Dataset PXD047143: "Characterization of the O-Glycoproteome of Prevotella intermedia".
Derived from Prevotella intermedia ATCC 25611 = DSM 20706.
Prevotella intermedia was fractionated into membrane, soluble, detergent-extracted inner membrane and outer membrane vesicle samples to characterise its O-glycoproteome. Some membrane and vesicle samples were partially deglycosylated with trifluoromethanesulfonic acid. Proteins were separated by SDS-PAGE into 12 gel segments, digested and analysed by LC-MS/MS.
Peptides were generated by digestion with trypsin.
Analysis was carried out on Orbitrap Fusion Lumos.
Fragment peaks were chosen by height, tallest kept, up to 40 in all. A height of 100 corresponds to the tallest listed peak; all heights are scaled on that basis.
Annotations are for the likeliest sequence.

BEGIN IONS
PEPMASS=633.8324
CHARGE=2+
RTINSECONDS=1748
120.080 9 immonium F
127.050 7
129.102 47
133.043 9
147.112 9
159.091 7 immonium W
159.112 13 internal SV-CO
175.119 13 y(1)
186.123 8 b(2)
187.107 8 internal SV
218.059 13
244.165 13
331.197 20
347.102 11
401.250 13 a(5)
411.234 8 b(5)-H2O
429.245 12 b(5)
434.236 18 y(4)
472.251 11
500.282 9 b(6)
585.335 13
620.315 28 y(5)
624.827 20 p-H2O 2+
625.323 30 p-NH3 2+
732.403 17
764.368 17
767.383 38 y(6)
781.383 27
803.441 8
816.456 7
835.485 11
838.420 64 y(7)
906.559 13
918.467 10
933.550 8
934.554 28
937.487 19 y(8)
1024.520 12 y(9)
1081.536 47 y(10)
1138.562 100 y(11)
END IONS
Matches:
  KGGSVAFWGTTR, 99%
Formula: C57H87N17O16
Share of listed intensity explained: 61%
Bond coverage: 9 of 11
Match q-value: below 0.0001
Neutral mass: 1265.650 Da
Probable co-eluting peptide: C(cam)GEDAFINNPK (2+), giving y(1) = 147.112; b(2) = 218.059; y(2) = 244.165; b(3) = 347.102; y(4) = 472.251; y(5) = 585.335; y(6) = 732.403; y(7) = 803.441; y(8) = 918.467